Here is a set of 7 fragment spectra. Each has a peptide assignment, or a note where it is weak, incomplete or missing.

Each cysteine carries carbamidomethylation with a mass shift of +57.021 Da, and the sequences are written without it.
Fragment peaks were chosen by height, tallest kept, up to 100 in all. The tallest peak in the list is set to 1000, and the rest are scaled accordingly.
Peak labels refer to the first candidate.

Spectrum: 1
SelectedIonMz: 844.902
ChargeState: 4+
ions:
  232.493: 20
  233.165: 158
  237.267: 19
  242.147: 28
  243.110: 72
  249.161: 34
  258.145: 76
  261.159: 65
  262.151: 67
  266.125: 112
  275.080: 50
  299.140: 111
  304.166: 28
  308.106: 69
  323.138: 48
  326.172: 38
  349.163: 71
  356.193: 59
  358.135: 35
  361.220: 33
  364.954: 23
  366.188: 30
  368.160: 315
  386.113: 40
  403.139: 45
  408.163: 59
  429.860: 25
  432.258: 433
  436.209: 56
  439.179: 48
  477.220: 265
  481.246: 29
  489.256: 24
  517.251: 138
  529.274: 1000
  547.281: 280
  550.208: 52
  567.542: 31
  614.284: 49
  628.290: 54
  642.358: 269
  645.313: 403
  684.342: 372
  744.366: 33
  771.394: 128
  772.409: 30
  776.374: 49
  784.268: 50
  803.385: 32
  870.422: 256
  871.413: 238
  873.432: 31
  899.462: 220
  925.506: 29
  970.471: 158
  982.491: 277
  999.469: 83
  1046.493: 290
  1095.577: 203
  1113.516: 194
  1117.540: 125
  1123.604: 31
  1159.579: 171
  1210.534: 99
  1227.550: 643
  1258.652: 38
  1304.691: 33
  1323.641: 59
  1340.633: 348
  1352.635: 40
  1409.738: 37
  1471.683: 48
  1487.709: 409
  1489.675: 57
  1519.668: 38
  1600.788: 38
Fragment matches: y2 +SR at 262.151, y3 +V at 361.220, y4 +A at 432.258, y5 +D at 547.281, y6 +H at 684.342, y7 +W at 870.422, y8 +E at 999.469, y9 +N at 1113.516, y10 +N at 1227.550, y10 2+ at 614.284, y11 +I at 1340.633, y12 +F at 1487.709, y13 +I at 1600.788, b3 +SAV at 258.145, y5-H2O at 529.274, y10-NH3 at 1210.534, internal IF-CO at 233.165, internal NQ at 243.110, internal IF at 261.159, internal HQ at 266.125, internal CN at 275.080, internal FC at 308.106, internal PEV at 326.172, internal PNH at 349.163, internal NQI at 356.193, internal NNE at 358.135, internal CNQ at 403.139, internal PNHQ at 477.220, internal PAPNH at 517.251, internal FCNQ at 550.208, internal PAPNHQ at 645.313
Best candidate: SAVPAPNHQPEVFCNQIFINNEWHDAVSR - strong

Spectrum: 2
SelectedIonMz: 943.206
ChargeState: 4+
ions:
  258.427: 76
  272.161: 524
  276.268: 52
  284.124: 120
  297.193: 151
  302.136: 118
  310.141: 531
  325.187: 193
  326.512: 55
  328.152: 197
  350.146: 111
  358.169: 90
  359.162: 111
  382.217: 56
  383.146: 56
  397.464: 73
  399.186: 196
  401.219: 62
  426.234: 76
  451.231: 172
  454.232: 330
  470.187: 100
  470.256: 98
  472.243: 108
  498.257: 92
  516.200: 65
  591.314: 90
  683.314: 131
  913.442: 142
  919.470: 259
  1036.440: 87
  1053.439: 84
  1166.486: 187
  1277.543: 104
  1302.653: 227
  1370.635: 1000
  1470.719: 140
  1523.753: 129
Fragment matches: y12 at 1302.653, b3 +LGT at 272.161, b5 +AE at 472.243, b4-H2O at 325.187, b5-H2O at 454.232, internal TAE-H2O at 284.124, internal TAE at 302.136, internal PET-H2O at 310.141, internal PET at 328.152, internal DHP at 350.146, internal PETA at 399.186, internal PETAV at 498.257
Best candidate: LGTAEIEDAM[+15.9949]ADHPAVPETAVIGYPHDIKGEAAFAF - weak; else LGTAEIEDAMADHP[+15.9949]AVPETAVIGYPHDIKGEAAFAF - very weak; else LGTAEIEDAMADHPAVP[+15.9949]ETAVIGYPHDIKGEAAFAF - very weak
Same sequence; the site is what is uncertain.

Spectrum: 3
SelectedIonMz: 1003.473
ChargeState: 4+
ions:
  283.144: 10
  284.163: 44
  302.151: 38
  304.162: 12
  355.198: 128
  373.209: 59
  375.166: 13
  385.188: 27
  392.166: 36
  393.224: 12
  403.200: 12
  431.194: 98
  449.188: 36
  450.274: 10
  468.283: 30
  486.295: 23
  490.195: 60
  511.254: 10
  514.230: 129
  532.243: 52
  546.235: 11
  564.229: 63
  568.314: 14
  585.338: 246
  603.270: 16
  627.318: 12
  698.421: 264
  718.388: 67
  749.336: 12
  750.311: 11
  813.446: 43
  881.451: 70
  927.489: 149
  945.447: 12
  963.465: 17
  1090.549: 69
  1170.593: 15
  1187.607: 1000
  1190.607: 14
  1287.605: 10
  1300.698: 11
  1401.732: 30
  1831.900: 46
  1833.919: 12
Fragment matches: y2 +ER at 304.162, y5 +PAL at 585.338, y6 +L at 698.421, y7 +D at 813.446, y8 +N at 927.489, y9 +Y at 1090.549, y10 +P at 1187.607, y11 +I at 1300.698, y12 +T at 1401.732, y16 at 1831.900, b4 at 373.209, b5 +I at 486.295, b10 at 963.465, y5-NH3 at 568.314, y10-NH3 at 1170.593, b3-H2O at 284.163, b4-H2O at 355.198, b5-H2O at 468.283, b10-H2O at 945.447, internal FGP at 302.151, internal PYN at 375.166, internal PFM[+15.9949] at 392.166, internal PGFE at 431.194, internal GPFM[+15.9949] at 449.188, internal PYND at 490.195, internal PGFET at 532.243, internal PFM[+15.9949]PG at 546.235, internal PTSYD at 564.229
Best candidate: TLSAISSSTDPTSYDGFGPFM[+15.9949]PGFETIPYNDLPALER picked at isotope +1 - weak; else TLSAISSSTDPTSYDGFGPFMP[+15.9949]GFETIPYNDLPALER picked at isotope +1 - very weak; else TLSAISSSTDPTSYDGFGP[+15.9949]FMPGFETIPYNDLPALER picked at isotope +1 - very weak; else TLSAISSSTDP[+15.9949]TSYDGFGPFMPGFETIPYNDLPALER picked at isotope +1 - very weak
Same sequence; the site is what is uncertain.

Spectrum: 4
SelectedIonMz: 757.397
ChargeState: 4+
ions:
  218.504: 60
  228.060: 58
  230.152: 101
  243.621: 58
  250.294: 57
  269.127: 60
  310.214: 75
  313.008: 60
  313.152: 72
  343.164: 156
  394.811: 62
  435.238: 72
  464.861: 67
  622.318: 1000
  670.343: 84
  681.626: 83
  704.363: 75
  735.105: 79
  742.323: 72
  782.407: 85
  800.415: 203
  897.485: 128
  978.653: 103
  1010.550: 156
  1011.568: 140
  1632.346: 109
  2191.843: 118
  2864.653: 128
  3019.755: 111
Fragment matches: y5 at 622.318, b4 at 343.164, b8 at 800.415, b10 +PI at 1010.550, b8-H2O at 782.407, internal TK at 230.152, internal IPV at 310.214, internal PTN at 313.152, internal PTVH at 435.238
Best candidate: AGVDVTKEPIPVLPTVHYNM[+15.9949]GGIPTNYK - weak

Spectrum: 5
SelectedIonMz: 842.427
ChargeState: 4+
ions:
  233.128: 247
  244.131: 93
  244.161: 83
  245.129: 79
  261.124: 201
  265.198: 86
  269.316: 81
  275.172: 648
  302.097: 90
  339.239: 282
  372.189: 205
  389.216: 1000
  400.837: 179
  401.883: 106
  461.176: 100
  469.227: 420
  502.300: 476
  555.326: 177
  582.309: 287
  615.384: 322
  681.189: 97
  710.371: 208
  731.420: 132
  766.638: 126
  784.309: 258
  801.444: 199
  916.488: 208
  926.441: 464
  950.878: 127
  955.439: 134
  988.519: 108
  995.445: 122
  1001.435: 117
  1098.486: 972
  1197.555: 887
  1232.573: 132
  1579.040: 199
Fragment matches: none made
Best candidate: no peptide assigned

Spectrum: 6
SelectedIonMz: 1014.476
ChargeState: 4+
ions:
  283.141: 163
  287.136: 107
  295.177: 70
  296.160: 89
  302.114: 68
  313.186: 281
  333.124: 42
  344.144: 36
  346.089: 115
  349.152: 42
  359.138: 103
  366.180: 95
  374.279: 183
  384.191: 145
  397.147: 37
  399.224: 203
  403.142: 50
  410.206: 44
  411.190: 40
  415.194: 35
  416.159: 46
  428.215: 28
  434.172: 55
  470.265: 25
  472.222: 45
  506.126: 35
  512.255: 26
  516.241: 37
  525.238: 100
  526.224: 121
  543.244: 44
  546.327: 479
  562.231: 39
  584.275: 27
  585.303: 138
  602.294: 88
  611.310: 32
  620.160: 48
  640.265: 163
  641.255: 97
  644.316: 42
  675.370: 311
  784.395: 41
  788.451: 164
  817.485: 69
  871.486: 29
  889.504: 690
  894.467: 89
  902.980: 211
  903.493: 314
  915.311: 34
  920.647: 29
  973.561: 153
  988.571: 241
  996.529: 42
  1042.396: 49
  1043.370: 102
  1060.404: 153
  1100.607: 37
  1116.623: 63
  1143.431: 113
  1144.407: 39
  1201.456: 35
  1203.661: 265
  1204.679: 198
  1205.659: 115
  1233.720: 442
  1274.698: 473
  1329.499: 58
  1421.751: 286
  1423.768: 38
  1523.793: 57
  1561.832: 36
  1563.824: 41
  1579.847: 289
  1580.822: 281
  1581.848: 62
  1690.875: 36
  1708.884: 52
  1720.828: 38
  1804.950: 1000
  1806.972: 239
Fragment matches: y3 +KVK at 374.279, y5 +GD at 546.327, y6 +E at 675.370, y7 +L at 788.451, y8 +T at 889.504, y9 +V at 988.571, y10 +Q at 1116.623, y11 +S at 1203.661, y12 +A at 1274.698, y15 +GTF at 1579.847, y17 +PQ at 1804.950, y17 2+ at 902.980, b3 +QAI at 313.186, b4 +D at 428.215, b5 +D at 543.244, b9 at 1060.404, y8-H2O at 871.486, y15-H2O at 1561.832, y16-NH3 at 1690.875, y17-NH3 2+ at 894.467, b3-H2O at 295.177, b3-NH3 at 296.160, b4-H2O at 410.206, b4-NH3 at 411.190, b5-H2O at 525.238, b6-H2O at 640.265, b8-NH3 at 915.311, b9-H2O at 1042.396, b9-NH3 at 1043.370, b10-H2O at 1143.431, b11-NH3 at 1201.456, b12-NH3 at 1329.499, internal PQG at 283.141, internal QTG at 287.136, internal DW at 302.114, internal GQM[+15.9949] at 333.124, internal IDD at 344.144, internal DDD at 346.089, internal PQGT at 384.191, internal GLLD at 399.224, internal CNQ at 403.142, internal QTGQ at 415.194, internal TGQM[+15.9949] at 434.172, internal LDWP at 512.255, internal PQGTFA at 602.294
Best candidate: QAIDDDCNQTGQM[+15.9949]TAGLLDWPQGTFASQVTLEGDKVK picked at isotope +1 - strong

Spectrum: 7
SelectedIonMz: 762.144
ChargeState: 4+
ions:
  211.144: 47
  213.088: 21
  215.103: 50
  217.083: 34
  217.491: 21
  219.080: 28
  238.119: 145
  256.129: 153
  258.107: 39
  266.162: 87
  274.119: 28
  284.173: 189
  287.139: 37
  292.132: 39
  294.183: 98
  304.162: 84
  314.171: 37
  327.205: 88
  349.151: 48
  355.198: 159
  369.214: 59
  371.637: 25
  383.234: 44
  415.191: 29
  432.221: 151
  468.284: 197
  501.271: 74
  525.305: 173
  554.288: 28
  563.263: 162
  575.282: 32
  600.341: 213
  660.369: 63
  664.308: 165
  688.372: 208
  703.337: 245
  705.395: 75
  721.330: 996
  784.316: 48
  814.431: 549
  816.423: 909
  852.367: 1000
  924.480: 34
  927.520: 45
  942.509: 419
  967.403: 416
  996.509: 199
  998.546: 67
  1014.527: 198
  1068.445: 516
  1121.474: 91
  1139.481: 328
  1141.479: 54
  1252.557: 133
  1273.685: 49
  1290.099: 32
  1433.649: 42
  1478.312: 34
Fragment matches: y2 +HK at 284.173, y3 +V at 383.234, y8 at 942.509, y17 2+ at 924.480, b5 at 501.271, b6 +V at 600.341, b8 +VD at 814.431, b9 +L at 927.520, b10 +A at 998.546, y2-H2O at 266.162
Best candidate: KEGSVVVDLAAEAGGNFETTKPGELYVHK - strong

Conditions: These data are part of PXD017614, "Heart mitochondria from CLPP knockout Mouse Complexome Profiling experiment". Species: Mus musculus. Digestion was done with trypsin. Spectrometer: Q Exactive. Note that fragments of known charge are reported as if singly charged.